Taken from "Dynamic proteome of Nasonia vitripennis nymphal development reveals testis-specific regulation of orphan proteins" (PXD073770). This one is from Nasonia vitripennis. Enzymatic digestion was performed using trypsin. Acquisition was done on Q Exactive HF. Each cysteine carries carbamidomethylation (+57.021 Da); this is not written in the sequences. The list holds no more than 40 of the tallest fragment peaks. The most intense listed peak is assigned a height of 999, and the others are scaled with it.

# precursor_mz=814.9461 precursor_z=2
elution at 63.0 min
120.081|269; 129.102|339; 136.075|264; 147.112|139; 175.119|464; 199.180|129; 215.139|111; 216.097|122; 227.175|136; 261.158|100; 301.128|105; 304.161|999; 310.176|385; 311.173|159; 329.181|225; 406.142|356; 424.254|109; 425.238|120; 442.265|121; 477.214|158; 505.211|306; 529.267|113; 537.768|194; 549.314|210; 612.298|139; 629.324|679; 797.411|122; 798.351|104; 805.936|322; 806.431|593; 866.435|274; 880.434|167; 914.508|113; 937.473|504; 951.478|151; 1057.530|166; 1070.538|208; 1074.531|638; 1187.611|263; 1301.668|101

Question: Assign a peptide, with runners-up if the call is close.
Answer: QSLLLHATTDNFLR
Estimated confidence: probable, 90%
Could also be: n/a

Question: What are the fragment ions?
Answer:
- Imm-F, 120.081
- y1, 175.119
- LL-28 internal, 199.180
- b2, 216.097
- LL internal, 227.175
- FL internal, 261.158
- b3-18, 311.173
- b3, 329.181
- b4-18, 424.254
- b4-17, 425.238
- b4, 442.265
- y9(2+), 537.768
- y4, 549.314
- precursor-18(2+), 805.936
- precursor-17(2+), 806.431
- y7, 866.435
- y8, 937.473
- y9, 1074.531
- y10, 1187.611

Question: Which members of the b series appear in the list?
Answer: b2, b3 and b4.

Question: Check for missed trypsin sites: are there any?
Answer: Missed cleavages: none.